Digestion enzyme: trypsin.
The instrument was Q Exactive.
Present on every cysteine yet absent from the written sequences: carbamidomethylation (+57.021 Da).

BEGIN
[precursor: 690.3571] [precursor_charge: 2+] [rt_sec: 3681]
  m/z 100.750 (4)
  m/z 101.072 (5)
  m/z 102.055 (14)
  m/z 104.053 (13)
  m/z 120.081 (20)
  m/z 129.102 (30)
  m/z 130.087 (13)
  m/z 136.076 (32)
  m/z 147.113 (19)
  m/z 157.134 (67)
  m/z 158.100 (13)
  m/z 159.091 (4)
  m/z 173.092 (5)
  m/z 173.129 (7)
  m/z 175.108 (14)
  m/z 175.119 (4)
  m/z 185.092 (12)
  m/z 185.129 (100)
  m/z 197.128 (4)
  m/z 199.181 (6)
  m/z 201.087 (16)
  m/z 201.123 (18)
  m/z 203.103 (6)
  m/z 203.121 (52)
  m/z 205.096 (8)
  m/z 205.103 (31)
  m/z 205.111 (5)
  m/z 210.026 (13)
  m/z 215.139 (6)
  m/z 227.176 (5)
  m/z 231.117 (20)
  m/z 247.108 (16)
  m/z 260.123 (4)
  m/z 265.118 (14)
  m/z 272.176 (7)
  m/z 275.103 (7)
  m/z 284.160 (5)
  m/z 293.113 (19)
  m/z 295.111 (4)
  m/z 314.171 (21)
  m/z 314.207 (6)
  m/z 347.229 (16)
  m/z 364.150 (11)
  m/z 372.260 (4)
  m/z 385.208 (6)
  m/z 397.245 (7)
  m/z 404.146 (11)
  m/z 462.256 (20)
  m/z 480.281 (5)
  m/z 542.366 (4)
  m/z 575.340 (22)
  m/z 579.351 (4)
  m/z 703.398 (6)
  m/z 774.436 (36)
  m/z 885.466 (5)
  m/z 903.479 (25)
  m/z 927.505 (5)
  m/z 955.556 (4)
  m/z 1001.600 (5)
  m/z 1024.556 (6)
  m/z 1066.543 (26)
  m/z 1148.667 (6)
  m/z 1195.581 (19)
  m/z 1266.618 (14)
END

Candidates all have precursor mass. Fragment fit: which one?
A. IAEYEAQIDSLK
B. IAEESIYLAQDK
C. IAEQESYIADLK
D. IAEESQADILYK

A, namely IAEYEAQIDSLK.

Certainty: 0.99
Peaks accounted for: 147.113: y1, 347.229: y3, 462.256: y4, 575.340: y5, 703.398: y6, 774.436: y7, 903.479: y8, 1066.543: y9, 1195.581: y10, 1266.618: y11, 185.129: b2, 314.171: b3, 129.102: y1-18, 130.087: y1-17, 885.466: y8-18, 157.134: a2, 173.092: internal-AE-28, 173.129: internal-SL-28, 201.087: internal-AE, 201.123: internal-SL, 265.118: internal-EY-28, 275.103: internal-EY-18, 293.113: internal-EY, 364.150: internal-AEY, 101.072: immonium Q, 102.055: immonium E, 136.076: immonium Y